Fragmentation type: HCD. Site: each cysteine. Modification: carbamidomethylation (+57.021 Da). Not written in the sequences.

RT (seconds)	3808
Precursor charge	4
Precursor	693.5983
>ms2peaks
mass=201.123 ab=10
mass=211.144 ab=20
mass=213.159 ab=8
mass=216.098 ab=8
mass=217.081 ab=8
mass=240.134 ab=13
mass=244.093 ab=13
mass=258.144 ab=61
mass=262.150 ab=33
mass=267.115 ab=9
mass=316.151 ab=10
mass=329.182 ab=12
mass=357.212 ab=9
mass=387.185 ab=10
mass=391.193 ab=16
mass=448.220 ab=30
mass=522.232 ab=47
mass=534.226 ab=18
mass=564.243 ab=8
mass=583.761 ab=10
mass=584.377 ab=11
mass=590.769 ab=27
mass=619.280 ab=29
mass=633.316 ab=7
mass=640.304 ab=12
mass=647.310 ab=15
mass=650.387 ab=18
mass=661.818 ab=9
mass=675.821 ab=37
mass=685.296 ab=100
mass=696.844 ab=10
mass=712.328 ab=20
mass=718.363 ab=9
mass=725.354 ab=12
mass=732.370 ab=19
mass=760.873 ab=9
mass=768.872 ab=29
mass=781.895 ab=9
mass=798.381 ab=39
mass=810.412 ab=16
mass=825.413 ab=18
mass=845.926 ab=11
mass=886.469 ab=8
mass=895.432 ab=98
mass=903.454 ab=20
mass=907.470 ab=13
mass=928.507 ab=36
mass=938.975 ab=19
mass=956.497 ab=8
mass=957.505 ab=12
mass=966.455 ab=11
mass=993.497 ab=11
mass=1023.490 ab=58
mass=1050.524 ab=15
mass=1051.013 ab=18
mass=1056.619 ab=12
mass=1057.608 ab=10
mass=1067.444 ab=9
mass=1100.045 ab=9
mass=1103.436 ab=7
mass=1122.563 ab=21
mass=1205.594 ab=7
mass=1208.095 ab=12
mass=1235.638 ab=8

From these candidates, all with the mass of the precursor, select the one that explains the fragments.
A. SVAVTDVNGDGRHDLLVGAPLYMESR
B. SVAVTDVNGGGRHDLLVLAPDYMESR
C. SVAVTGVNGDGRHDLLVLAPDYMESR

Best fit: A

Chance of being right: 0.99
Matched peaks: 685.296 y5; 895.432 y7; 258.144 b3; 1023.490 y9; 522.232 y4; 798.381 y6; 262.150 y2; 448.220 y7^2+; 768.872 b15^2+; 1122.563 y10; 903.454 b18^2+; 211.144 int(PL); 712.328 b14^2+; 938.975 b19^2+; 825.413 b16^2+; 391.193 y3; 1050.524 y19^2+; 907.470 y16^2+; 240.134 b3-18; 1208.095 y22^2+; 993.497 y18^2+; 201.123 int(VT); 316.151 int(VTD); 387.185 int(AVTD); 1100.045 y20^2+; 357.212 b4; 1235.638 y11; 217.081 int(TD); 213.159 int(LV)